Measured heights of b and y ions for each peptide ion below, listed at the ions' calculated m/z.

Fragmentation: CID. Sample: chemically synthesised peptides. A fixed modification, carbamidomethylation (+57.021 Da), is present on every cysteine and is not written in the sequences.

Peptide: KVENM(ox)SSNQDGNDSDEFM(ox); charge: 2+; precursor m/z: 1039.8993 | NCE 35
#1 {313.122, 34} = y2
#2 {357.213, 15} = b3
#3 {442.164, 6} = y3
#4 {471.256, 4} = b4
#5 {557.191, 16} = y4
#6 {603.756, 1} = b11^2+
#7 {618.292, 19} = b5
#8 {644.223, 35} = y5
#9 {660.778, 1} = b12^2+
#10 {705.324, 25} = b6
#11 {759.250, 25} = y6
#12 {761.807, 3} = b14^2+
#13 {792.356, 38} = b7
#14 {819.321, 6} = b15^2+
#15 {873.293, 26} = y7
#16 {883.842, 27} = b16^2+
#17 {906.399, 56} = b8
#18 {930.315, 95} = y8
#19 {957.376, 92} = b17^2+
#20 {1045.342, 3} = y9
#21 {1149.484, 100} = b10
#22 {1173.400, 39} = y10
#23 {1206.505, 20} = b11
#24 {1287.443, 40} = y11
#25 {1320.548, 56} = b12
#26 {1374.475, 27} = y12
#27 {1435.575, 50} = b13
#28 {1461.507, 28} = y13
#29 {1522.607, 35} = b14
#30 {1608.542, 12} = y14
#31 {1637.634, 34} = b15
#32 {1722.585, 23} = y15
#33 {1766.677, 71} = b16
#34 {1851.628, 9} = y16
#35 {1913.745, 11} = b17

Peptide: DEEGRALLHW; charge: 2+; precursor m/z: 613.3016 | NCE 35
#1 {205.097, 4} = y1
#2 {245.077, 3} = b2
#3 {342.156, 24} = y2
#4 {398.235, 2} = y6^2+
#5 {426.746, 9} = y7^2+
#6 {442.727, 1} = b8^2+
#7 {455.240, 9} = y3
#8 {491.267, 16} = y8^2+
#9 {511.257, 97} = b9^2+
#10 {555.788, 34} = y9^2+
#11 {568.324, 2} = y4
#12 {587.242, 4} = b5
#13 {639.361, 2} = y5
#14 {658.279, 3} = b6
#15 {771.363, 19} = b7
#16 {795.462, 1} = y6
#17 {852.484, 4} = y7
#18 {884.447, 100} = b8
#19 {981.526, 3} = y8
#20 {1021.506, 16} = b9

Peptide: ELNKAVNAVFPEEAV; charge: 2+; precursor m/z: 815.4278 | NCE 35
#1 {357.177, 1} = b3
#2 {544.261, 63} = y5
#3 {556.309, 2} = b5
#4 {637.343, 4} = y12^2+
#5 {655.377, 12} = b6
#6 {656.848, 3} = b12^2+
#7 {691.330, 100} = y6
#8 {694.364, 2} = y13^2+
#9 {721.370, 6} = b13^2+
#10 {750.906, 1} = y14^2+
#11 {756.888, 18} = b14^2+
#12 {769.420, 6} = b7
#13 {790.398, 9} = y7
#14 {840.457, 7} = b8
#15 {861.435, 5} = y8
#16 {939.526, 75} = b9
#17 {975.478, 13} = y9
#18 {1074.547, 2} = y10
#19 {1086.594, 74} = b10
#20 {1312.690, 2} = b12

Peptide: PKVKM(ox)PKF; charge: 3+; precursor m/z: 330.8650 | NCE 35
#1 {166.086, 31} = y1
#2 {226.155, 19} = b2
#3 {227.163, 12} = b4^2+
#4 {269.638, 12} = y4^2+
#5 {294.181, 4} = y2
#6 {300.681, 19} = b5^2+
#7 {325.223, 100} = b3
#8 {349.207, 6} = b6^2+
#9 {383.220, 31} = y6^2+
#10 {391.234, 29} = y3
#11 {413.254, 46} = b7^2+
#12 {447.267, 37} = y7^2+
#13 {453.318, 12} = b4
#14 {538.269, 4} = y4
#15 {600.354, 6} = b5